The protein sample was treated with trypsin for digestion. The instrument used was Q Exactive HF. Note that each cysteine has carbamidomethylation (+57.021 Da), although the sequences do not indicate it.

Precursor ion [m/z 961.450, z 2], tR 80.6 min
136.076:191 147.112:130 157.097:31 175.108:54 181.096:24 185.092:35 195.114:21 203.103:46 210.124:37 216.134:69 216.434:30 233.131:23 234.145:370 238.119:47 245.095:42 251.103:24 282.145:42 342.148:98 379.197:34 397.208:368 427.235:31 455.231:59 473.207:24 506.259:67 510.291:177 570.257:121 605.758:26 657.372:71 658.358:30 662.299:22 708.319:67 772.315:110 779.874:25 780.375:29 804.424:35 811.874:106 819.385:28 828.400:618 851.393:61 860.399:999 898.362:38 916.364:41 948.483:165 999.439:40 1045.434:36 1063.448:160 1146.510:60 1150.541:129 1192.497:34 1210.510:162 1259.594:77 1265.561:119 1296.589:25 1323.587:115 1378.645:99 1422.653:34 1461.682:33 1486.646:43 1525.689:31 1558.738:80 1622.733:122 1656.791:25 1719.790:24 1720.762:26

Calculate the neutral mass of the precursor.
The neutral mass is 1920.885 Da, from (m/z − 1.00728) × 2.

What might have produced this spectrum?
1. TTPPM[Oxidation]LDSDGSFFLYSK 99%

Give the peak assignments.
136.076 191 Y immonium
147.112 130 y1
157.097 31 none
175.108 54 a2
181.096 24 none
185.092 35 b2-H2O
195.114 21 int(PP)
203.103 46 b2
210.124 37 none
216.134 69 y2-H2O
216.434 30 none
233.131 23 none
234.145 370 y2
238.119 47 none
245.095 42 int(PM[Oxidation])
251.103 24 int(YS)
282.145 42 b3-H2O
342.148 98 int(PPM[Oxidation])
379.197 34 b4-H2O
397.208 368 b4
427.235 31 none
455.231 59 int(PPM[Oxidation]L)
473.207 24 int(PM[Oxidation]LD)
506.259 67 none
510.291 177 y4
570.257 121 int(PPM[Oxidation]LD)
605.758 26 none
657.372 71 none
658.358 30 none
662.299 22 none
708.319 67 none
772.315 110 none
779.874 25 y14-CH4SO++
780.375 29 y14-CH4SO++ 13C
804.424 35 y6
811.874 106 y14++
819.385 28 none
828.400 618 y15-CH4SO++
851.393 61 y15-H2O++
860.399 999 y15++
898.362 38 none
916.364 41 none
948.483 165 y8
999.439 40 none
1045.434 36 none
1063.448 160 none
1146.510 60 none
1150.541 129 y10
1192.497 34 none
1210.510 162 none
1259.594 77 none
1265.561 119 y11
1296.589 25 none
1323.587 115 none
1378.645 99 y12
1422.653 34 none
1461.682 33 y13-CH4SO
1486.646 43 none
1525.689 31 b14
1558.738 80 y14-CH4SO
1622.733 122 y14
1656.791 25 none
1719.790 24 y15
1720.762 26 none

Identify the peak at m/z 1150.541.
Ion y10 is the peak at m/z 1150.541: the last 10 residues (SDGSFFLYSK), charge 1+.